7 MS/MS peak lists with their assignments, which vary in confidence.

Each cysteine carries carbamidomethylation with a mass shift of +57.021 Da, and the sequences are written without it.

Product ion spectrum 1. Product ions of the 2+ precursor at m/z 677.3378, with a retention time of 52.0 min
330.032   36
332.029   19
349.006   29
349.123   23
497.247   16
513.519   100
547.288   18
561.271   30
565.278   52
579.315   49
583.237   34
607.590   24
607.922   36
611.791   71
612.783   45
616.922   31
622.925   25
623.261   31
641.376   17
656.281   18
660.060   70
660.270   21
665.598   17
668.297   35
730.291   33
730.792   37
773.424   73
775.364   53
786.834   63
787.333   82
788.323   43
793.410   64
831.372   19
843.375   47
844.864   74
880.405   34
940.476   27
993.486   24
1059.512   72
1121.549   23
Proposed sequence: AVNEFDVGNLYL (prob. 85%)
Chemical formula: C62H92N14O20 | Matched intensity: 18% | Cleavages seen: 4 of 11 | Measured neutral mass: 1352.661 Da | Stretches of unproven order: A1-E4, D6-V7, G8-L10, Y11-L12
Fragment annotation:
- 1059.512: b10
- 793.410: y7
- 775.364: b7
- 579.315: y5
- 561.271: b5
- 940.476: y8

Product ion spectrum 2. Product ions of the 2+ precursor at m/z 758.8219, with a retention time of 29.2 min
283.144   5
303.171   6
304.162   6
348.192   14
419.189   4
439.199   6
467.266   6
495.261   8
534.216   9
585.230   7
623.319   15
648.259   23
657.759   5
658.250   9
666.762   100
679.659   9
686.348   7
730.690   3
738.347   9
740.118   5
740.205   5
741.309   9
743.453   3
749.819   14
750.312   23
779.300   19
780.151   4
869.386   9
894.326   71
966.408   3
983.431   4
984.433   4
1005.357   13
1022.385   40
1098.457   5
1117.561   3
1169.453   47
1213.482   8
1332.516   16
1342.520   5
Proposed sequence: AIYFQDMNDDER (prob. 99%)
Chemical formula: C64H93N17O24S | Matched intensity: 90% | Cleavages seen: 10 of 11 | Measured neutral mass: 1515.629 Da | Stretches of unproven order: A1-I2
Fragment annotation:
- 666.762: y10²⁺
- 894.326: y7
- 1169.453: y9
- 1022.385: y8
- 648.259: y5
- 750.312: precursor-NH3²⁺
- 779.300: y6
- 1332.516: y10
- 623.319: b5
- 348.192: b3
- 749.819: precursor-H2O²⁺
- 1005.357: y8-NH3
- 658.250: y10-NH3²⁺
- 534.216: y4
- 869.386: b7
- 738.347: b6
- 495.261: b4
- 1213.482: b10
- 585.230: y9²⁺
- 467.266: a4
- 304.162: y2
- 439.199: internal-YFQ
- 1342.520: b11
- 657.759: y10-H2O²⁺
- 1098.457: b9
- 984.433: b8+i
- 983.431: b8
- 419.189: y3
- 966.408: b8-NH3

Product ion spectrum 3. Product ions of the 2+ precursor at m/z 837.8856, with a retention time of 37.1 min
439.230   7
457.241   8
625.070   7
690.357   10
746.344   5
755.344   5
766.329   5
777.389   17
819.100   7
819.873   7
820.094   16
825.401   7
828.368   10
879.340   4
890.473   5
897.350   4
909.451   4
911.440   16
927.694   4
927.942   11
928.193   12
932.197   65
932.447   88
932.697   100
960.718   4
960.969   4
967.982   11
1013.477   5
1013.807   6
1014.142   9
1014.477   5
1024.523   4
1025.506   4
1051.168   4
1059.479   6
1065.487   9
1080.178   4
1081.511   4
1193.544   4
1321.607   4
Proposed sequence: SKEEYEWLQQSTF (prob. 85%)
Chemical formula: C76H107N17O26 | Matched intensity: 7% | Cleavages seen: 5 of 12 | Measured neutral mass: 1673.757 Da | Stretches of unproven order: S1-E6, W7-L8, S11-T12
Fragment annotation:
- 1065.487: b8
- 766.329: b6
- 755.344: b12²⁺
- 746.344: b12-H2O²⁺
- 909.451: y7
- 1321.607: b10
- 1193.544: b9

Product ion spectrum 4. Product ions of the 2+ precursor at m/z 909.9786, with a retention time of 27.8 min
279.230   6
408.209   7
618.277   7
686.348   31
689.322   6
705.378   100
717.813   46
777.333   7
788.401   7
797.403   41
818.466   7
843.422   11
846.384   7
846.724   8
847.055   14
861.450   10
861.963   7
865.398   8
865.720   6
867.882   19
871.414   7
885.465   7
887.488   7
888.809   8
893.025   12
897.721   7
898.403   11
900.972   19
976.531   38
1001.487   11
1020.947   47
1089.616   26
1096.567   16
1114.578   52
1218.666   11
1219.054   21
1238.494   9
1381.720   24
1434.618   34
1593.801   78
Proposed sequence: PKPDYELASIPTVSSSK (prob. 99%)
Chemical formula: C81H131N19O28 | Matched intensity: 59% | Cleavages seen: 9 of 16 | Measured neutral mass: 1817.943 Da | Stretches of unproven order: P3-D4, A8-S9, P11-V13, S14-K17
Fragment annotation:
- 705.378: y7
- 1593.801: y15
- 1114.578: b10
- 797.403: y15²⁺
- 976.531: y10
- 1089.616: y11
- 1381.720: y13
- 900.972: precursor-H2O²⁺
- 1096.567: b10-H2O
- 1218.666: y12
- 843.422: b7
- 1001.487: b9
- 861.450: y16²⁺
- 887.488: y9-H2O
- 818.466: y8
- 788.401: y15-H2O²⁺
- 618.277: internal-PDYEL
- 408.209: y4

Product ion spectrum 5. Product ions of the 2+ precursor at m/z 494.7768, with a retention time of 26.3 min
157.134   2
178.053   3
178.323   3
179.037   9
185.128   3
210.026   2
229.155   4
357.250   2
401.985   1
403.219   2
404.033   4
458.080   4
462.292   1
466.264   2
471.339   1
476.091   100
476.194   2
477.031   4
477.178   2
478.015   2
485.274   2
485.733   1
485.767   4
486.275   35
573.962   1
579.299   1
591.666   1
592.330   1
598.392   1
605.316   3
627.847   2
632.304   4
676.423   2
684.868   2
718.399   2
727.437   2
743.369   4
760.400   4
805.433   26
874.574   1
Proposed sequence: FNEQLKPL (prob. 55%)
Measured neutral mass: 987.539 Da
Fragment annotation:
- 743.369: b6-NH3
- 760.400: b6
- 632.304: b5
- 485.767: precursor-H2O²⁺
- 229.155: y2
- 727.437: y6
- 357.250: y3
- 598.392: y5

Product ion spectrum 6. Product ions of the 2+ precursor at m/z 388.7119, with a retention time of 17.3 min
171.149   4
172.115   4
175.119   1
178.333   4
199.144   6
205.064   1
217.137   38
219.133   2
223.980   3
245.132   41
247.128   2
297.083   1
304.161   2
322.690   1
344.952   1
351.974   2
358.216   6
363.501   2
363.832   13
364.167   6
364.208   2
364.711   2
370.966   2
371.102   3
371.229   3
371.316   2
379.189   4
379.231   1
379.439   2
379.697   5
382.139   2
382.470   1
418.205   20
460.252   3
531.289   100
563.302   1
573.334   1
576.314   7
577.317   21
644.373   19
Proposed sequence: not identified
Measured neutral mass: 775.409 Da

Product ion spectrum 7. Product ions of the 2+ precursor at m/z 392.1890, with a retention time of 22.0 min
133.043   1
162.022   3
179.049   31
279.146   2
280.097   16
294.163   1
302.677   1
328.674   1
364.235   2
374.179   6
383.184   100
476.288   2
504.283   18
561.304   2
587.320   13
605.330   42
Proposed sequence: unknown
Measured neutral mass: 782.363 Da

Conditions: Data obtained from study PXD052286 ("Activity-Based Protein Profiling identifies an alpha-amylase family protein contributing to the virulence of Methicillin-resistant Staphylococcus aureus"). Sample origin: Staphylococcus aureus. Activity-based protein profiling was used to find active retaining glycosidases in methicillin-resistant Staphylococcus aureus as possible drug targets. Live USA300 JE2 cells were labelled with a cocktail of three biotinylated glycosidase probes or with DMSO vehicle, in three biological replicates, and the probe-bound proteins were enriched on streptavidin and identified by LC-MS/MS. Candidate enzymes were then tested by CRISPRi silencing for growth, biofilm formation and virulence. Sample conditions: strain: USA300 JE2; material: cells; medium: tryptic soy agar with 100 mM MgCl2; time: 24 h growth; extract: streptavidin enrichment of probe-labelled proteins. Digestion: trypsin. Instrument = LTQ Orbitrap; fragmentation = CID.